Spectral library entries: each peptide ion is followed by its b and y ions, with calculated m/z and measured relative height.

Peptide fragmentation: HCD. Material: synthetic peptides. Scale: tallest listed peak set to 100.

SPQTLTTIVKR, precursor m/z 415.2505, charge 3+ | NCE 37
175.119 75 y1
185.092 26 b2
201.645 4 y3++
258.187 6 y4++
303.214 33 y2
308.711 10 y5++
313.151 4 b3
359.235 7 y6++
402.282 100 y3
414.198 8 b4
415.777 2 y7++
515.366 56 y4
527.282 3 b5
616.414 54 y5
717.462 60 y6
830.546 21 y7
931.594 10 y8

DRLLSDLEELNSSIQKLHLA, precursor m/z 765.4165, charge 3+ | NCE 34
203.139 34 y2
272.135 8 b2
340.198 53 y3
350.685 7 b6++
355.221 4 y6++
385.219 5 b3
407.227 14 b7++
411.763 7 y7++
453.282 20 y4
455.279 12 y8++
471.748 29 b8++
498.303 27 b4
498.795 20 y9++
536.269 31 b9++
555.817 20 y10++
581.377 26 y5
585.336 14 b5
592.812 10 b10++
612.359 13 y11++
649.833 6 b11++
676.880 5 y12++
693.349 16 b12++
700.362 83 b6
709.436 26 y6
736.865 1 b13++
741.402 2 y13++
797.944 3 y14++
813.446 60 b7
822.520 18 y7
857.436 2 b15++
898.973 1 y16++
909.552 22 y8
921.484 5 b16++
942.489 67 b8
955.515 1 y17++
978.026 33 b17++
996.584 25 y9
1012.057 1 y18++
1046.555 10 b18++
1071.532 100 b9
1110.627 26 y10
1184.616 23 b10
1223.711 4 y11
1298.659 5 b11

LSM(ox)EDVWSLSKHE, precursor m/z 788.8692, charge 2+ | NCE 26
148.060 2 y1
201.123 10 b2
285.119 74 y2
348.159 11 b3
413.214 19 y3
477.201 14 b4
500.246 53 y4
550.772 3 y9++
592.228 37 b5
613.330 25 y5
615.293 8 y10++
688.811 89 y11++
691.297 29 b6
700.362 94 y6
715.343 20 b12++
732.327 92 y12++
886.442 100 y7
964.408 6 b8
985.510 34 y8
1077.492 4 b9
1100.537 31 y9
1164.524 3 b10
1229.580 28 y10
1292.619 2 b11
1376.615 6 y11
1463.647 2 y12

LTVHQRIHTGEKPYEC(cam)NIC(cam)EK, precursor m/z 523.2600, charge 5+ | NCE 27
147.113 24 y1
215.139 19 b2
275.139 7 y4++
276.155 4 y2
436.186 100 y3
493.288 10 b8++
549.270 34 y4
597.316 22 b15+++
650.660 30 b16+++
663.313 18 y5
688.674 48 b17+++
721.342 11 y17+++
767.028 9 y18+++

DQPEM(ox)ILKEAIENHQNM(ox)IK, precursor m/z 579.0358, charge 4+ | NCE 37
147.113 57 y1
244.093 100 b2
260.197 22 y2
393.700 27 y6++
407.232 6 y3
450.721 22 y7++
515.243 8 y8++
521.275 31 y4
555.603 8 b14+++
571.785 11 y9++
607.303 18 y10++
649.334 42 y5
658.333 7 y16+++
671.825 28 y11++
690.683 32 y17+++
735.872 41 y12++
786.393 29 y6
792.414 27 y13++
832.901 9 b14++
848.956 9 y14++
900.436 23 y7
1029.478 31 y8
1213.599 10 y10
1342.642 9 y11